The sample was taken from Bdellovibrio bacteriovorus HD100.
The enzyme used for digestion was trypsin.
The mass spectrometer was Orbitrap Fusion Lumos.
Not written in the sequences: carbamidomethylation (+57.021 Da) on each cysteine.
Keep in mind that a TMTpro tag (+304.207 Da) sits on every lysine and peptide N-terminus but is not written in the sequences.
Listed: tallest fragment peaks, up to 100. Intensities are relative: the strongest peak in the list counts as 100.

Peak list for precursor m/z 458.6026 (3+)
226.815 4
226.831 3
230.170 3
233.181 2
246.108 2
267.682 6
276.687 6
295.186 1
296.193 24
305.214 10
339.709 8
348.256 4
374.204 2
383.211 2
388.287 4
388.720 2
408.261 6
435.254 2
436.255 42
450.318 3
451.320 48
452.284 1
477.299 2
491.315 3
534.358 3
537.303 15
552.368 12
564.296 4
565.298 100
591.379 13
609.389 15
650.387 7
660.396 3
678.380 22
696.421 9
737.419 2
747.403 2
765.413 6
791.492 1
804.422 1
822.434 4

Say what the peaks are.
[(451.320, "y1 +K"), (552.368, "y2 +T"), (276.687, "y2++"), (609.389, "y3 +G"), (696.421, "y4 +S"), (436.255, "b1 +M"), (565.298, "b2 +E"), (678.380, "b3 +L"), (765.413, "b4 +S"), (822.434, "b5 +G"), (534.358, "y2-H2O"), (267.682, "y2-H2O++"), (591.379, "y3-H2O"), (296.193, "y3-H2O++"), (339.709, "y4-H2O++"), (791.492, "y5-H2O"), (747.403, "b4-H2O"), (804.422, "b5-H2O"), (408.261, "a1"), (537.303, "a2"), (650.387, "a3"), (737.419, "a4"), (246.108, "internal SGT"), (305.214, "whole tag")]

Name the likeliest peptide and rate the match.
MELSGTK - 0.99

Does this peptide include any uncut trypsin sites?
No site was missed.

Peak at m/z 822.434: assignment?
The peak at m/z 822.434 comes from b5, that is, the first 5 residues (MELSG), charge 1+.

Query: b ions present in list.
b1, b2, b3, b4 and b5.

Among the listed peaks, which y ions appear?
y1, y2, y3 and y4.